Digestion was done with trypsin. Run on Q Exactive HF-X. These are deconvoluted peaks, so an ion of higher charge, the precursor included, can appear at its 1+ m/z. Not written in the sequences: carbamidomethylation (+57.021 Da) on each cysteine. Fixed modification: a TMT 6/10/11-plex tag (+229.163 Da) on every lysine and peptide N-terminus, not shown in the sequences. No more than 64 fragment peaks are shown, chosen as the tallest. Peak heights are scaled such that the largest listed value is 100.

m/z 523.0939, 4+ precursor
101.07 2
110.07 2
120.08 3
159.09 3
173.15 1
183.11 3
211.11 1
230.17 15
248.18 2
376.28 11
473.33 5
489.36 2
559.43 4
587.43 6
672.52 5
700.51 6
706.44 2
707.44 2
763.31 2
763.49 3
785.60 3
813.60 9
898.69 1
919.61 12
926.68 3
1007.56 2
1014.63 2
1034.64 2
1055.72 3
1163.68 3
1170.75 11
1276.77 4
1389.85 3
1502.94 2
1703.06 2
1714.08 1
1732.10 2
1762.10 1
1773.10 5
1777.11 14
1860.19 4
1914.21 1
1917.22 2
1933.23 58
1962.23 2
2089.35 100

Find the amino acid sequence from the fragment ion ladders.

Taking the precursor at m/z 523.0939 with its charge of 4+, we get a neutral mass of 2088.346 Da.

y series, reading in from the C-terminus, initial value water plus a proton (19.018):
y1 376.28: +357.26 = K(+229.16)
y3 919.61: +543.33 = maybe K(+229.16) + W; order not shown
y4 1034.64: +115.03 = D
y5 1163.68: +129.04 = E
y6 1276.77: +113.09 = L/I
y7 1389.85: +113.08 = L/I
y8 1502.94: +113.09 = L/I
Gap between the last y ion and the whole peptide (MH+): 586.41 = K(+229.16) with the terminal +229.16

With a proton (1.007) as the starting point, the b ladder from the N-terminus reads:
b1 587.43: +586.42 = K(+229.16) with the terminal +229.16
b2 700.51: +113.08 = L/I
b3 813.60: +113.09 = L/I
b4 926.68: +113.08 = L/I
b5 1055.72: +129.04 = E
b6 1170.75: +115.03 = D
b8 1714.08: +543.33 = maybe K(+229.16) + W; order not shown
Last b -> MH+ - H2O (whole peptide): 357.26 = K(+229.16)

These singly charged ions give only part of the sequence: KLLLED<gap 543.33>K. L = Leu or Ile.

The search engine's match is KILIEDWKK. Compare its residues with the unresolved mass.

WK[TMT6plex] accounts for the 543.33 gap (calc. 543.337).
The peptide's calculated mass is 2088.348 Da.

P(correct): 0.99
Peaks accounted for:
mz,ion
159.09,immonium W
230.17,cleaved tag
376.28,y1
559.43,a1
587.43,b1
672.52,a2
700.51,b2
785.60,a3
813.60,b3
898.69,a4
919.61,y3
926.68,b4
1034.64,y4
1055.72,b5
1163.68,y5
1170.75,b6
1276.77,y6
1389.85,y7
1502.94,y8
1714.08,b8
2089.35,prec